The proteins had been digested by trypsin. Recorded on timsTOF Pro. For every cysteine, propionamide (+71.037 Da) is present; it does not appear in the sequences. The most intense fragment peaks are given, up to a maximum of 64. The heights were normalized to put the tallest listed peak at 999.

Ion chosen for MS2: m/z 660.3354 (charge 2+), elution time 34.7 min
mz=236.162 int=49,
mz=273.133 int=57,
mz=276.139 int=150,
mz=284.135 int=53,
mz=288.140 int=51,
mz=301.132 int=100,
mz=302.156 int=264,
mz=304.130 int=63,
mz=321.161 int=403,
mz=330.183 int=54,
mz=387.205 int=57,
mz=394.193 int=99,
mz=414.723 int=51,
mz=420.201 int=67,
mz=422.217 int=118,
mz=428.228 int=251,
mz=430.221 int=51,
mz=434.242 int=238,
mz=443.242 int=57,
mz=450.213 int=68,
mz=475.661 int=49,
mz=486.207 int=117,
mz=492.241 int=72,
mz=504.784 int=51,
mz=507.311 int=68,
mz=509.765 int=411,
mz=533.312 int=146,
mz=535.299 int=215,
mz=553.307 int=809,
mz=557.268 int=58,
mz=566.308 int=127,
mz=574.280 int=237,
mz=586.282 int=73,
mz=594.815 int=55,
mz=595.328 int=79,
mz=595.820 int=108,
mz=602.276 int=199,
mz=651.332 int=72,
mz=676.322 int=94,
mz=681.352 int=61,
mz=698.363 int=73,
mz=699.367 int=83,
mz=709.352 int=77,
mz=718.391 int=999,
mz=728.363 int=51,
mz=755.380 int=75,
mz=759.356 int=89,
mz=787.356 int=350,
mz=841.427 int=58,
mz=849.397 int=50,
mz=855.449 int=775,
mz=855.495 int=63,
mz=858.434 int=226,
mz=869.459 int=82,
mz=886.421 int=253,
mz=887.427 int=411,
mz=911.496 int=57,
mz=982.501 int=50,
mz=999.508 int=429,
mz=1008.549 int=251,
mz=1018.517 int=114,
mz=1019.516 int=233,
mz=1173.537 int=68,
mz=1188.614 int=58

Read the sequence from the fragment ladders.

The precursor m/z of 660.3354 at charge 2+ translates to a neutral mass of 1318.656 Da.

y series, reading in from the C-terminus, initial value water plus a proton (19.018):
y2 321.161: +302.143 = a gap that could be C(+71.04) + K
y3 434.242: +113.081 = L/I
y4 533.312: +99.070 = V
y6 718.391: +185.079 = a gap that could be A + N, or G + Q
y7 855.449: +137.058 = H
y8 1018.517: +163.068 = Y
y10 1188.614: +170.097 = a gap that could be A + V, or G + L/I
Mass difference, last y ion to MH+: 131.05 = M

From a start of one proton (1.007), the b ions read from the N-terminal end:
b ion 302.156: +301.149 = an unread stretch
b ion 602.276: +300.120 = a gap that could be H + Y, or N + W
b ion 787.356: +185.080 = a gap that could be A + N, or G + Q
b ion 886.421: +99.065 = V
b ion 999.508: +113.087 = L/I
b ion 1173.537: +174.029 = C(+71.04)
From the final b ion to the full peptide (MH+, water subtracted): 128.12 = K

Sequence with mass gaps: M[gap 170.097]YH[gap 185.080]VLCK. Mass does not tell L from I, so L stands for either.

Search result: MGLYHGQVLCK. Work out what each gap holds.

GL accounts for the 170.097 gap (calc. 170.106).
GQ accounts for the 185.080 gap (calc. 185.080).
Peptide mass: 1318.653 Da (calculated).

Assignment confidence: 0.99
Matched peaks: 273.133 (internal YH-CO); 288.140 (internal LC); 301.132 (internal YH); 302.156 (b3); 304.130 (y2-NH3); 321.161 (y2); 387.205 (internal VLC); 422.217 (internal HGQV); 428.228 (y7^2+); 434.242 (y3); 486.207 (internal YHGQ); 509.765 (y8^2+); 533.312 (y4); 566.308 (y9^2+); 574.280 (a5); 594.815 (y10^2+); 602.276 (b5); 651.332 (p-H2O^2+); 718.391 (y6); 759.356 (a7); 787.356 (b7); 855.449 (y7); 858.434 (a8); 886.421 (b8); 982.501 (b9-NH3); 999.508 (b9); 1018.517 (y8); 1173.537 (b10); 1188.614 (y10)